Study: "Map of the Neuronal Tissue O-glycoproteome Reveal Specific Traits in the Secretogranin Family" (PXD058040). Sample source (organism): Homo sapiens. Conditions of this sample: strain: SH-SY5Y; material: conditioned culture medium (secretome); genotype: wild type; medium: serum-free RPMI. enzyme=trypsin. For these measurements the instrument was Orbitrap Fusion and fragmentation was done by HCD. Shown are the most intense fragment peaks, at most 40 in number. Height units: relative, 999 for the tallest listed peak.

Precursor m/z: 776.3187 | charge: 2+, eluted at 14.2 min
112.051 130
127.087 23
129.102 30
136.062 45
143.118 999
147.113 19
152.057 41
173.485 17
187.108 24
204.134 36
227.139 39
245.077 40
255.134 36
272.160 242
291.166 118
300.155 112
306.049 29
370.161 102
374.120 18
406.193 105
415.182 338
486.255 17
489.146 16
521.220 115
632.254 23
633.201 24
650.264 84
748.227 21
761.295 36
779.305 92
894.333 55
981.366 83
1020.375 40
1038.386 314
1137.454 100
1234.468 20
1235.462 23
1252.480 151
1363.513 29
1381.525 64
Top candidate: (cam)-IEDVGSDEEDDSGK
Confidence: 75%
Next best: another sequence or form, 25%
Measured neutral mass: 1550.623 Da
Labelled peaks: 129.10 [y1-H2O]; 143.12 [a1]; 147.11 [y1]; 187.11 [y2-NH3]; 204.13 [y2]; 245.08 [internal-ED]; 272.16 [a2]; 291.17 [y3]; 300.16 [b2]; 374.12 [internal-DEE]; 406.19 [y4]; 415.18 [b3]; 489.15 [internal-DEED]; 521.22 [y5]; 632.25 [y6-H2O]; 650.26 [y6]; 761.30 [y7-H2O]; 779.31 [y7]; 894.33 [y8]; 981.37 [y9]; 1020.38 [y10-H2O]; 1038.39 [y10]; 1137.45 [y11]; 1234.47 [y12-H2O]; 1235.46 [y12-NH3]; 1252.48 [y12]; 1363.51 [y13-H2O]; 1381.53 [y13]